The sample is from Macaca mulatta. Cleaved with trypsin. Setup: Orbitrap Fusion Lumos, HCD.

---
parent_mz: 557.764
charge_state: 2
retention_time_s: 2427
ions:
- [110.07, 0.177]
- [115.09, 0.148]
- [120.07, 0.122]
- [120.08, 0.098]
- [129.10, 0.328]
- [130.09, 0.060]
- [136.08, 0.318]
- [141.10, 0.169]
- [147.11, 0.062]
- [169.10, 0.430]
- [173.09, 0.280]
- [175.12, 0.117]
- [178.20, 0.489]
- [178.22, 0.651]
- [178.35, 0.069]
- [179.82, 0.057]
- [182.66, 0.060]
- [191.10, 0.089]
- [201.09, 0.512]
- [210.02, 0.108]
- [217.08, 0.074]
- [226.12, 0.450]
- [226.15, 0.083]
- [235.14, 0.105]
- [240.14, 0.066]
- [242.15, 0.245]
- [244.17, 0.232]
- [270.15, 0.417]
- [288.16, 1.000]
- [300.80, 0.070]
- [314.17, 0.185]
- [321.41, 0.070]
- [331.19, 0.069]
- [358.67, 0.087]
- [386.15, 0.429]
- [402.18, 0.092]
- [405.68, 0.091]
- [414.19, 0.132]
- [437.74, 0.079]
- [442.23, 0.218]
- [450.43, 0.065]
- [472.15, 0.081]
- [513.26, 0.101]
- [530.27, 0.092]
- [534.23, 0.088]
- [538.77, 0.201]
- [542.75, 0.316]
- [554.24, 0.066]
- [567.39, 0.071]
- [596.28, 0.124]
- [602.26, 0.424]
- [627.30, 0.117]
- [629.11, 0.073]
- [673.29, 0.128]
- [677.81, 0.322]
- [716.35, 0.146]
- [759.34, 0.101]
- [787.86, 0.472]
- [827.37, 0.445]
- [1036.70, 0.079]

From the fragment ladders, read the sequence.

For the precursor at m/z 557.764 in charge state 2+, the neutral mass is 1113.513 Da.

Reading from the C-terminal end, the y series starts at water plus a proton (19.018):
y1 120.07: +101.05 = T
y2 191.10: +71.03 = A
y3 288.16: +97.06 = P
y5 513.26: +225.10 = a gap that may be P + Q (this step gives no order)
y6 673.29: +160.03 = C(+57.02)
Remaining mass between the last y ion and MH+: 441.23 = a gap, not read here

Take a proton (1.007) as the start and read the b series from the N-terminus:
b2 201.09: +200.08 = a gap that may be A + E (this step gives no order)
b3 314.17: +113.08 = L/I
b4 442.23: +128.06 = Q
b5 602.26: +160.03 = C(+57.02)
b7 827.37: +225.11 = a gap that may be P + Q (this step gives no order)
Step from the final b ion to the whole peptide (MH+ - H2O): 269.14 = a gap, not read here

Sequence with mass gaps: [200.08 Da]LQC[Carbamidomethyl][225.11 Da]PAT. Leu and Ile weigh the same, so both are written L.

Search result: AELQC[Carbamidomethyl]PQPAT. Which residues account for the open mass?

200.08 Da is AE, whose residues add up to 200.080.
225.11 Da is PQ, whose residues add up to 225.111.
Whole peptide: calculated 1113.512 Da, measured 1113.513.

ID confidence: 99%
What each peak is:
288.16: y3
201.09: b2
827.37: b7
386.15: int. QC[Carbamidomethyl]P
602.26: b5
270.15: y3-H2O
173.09: a2
442.23: b4
314.17: b3
673.29: y6
120.07: y1
513.26: y5
402.18: int. LQC[Carbamidomethyl]
191.10: y2